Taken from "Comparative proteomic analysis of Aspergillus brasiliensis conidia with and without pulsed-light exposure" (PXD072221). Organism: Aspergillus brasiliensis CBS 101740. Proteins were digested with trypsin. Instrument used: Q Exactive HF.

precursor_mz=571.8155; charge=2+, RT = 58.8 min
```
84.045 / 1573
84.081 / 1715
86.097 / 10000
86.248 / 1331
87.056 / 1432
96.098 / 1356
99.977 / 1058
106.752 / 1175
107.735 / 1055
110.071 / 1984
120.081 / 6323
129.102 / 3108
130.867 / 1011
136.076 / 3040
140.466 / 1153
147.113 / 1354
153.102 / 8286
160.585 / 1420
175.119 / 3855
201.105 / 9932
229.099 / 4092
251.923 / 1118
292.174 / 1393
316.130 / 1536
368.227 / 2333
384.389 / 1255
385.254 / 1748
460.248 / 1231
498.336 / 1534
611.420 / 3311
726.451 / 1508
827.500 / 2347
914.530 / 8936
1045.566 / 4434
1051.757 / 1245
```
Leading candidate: PMSTDLLPIR
Certainty: 99%
Bonds covered: 8 of 9; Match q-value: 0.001; Protein match: Nephrocystin 3-like N-terminal domain-containing protein (ASPBRDRAFT_162737, A0A1L9U5M6); Species: Aspergillus brasiliensis; Observed mass: 1141.616 Da; Residues the ladder does not order: P8-I9
Fragment assignments:
mz,ion
86.097,Imm-L/I
175.119,y1
201.105,a2
229.099,b2
316.130,b3
368.227,y3-17
385.254,y3
498.336,y4
611.420,y5
726.451,y6
827.500,y7
914.530,y8
1045.566,y9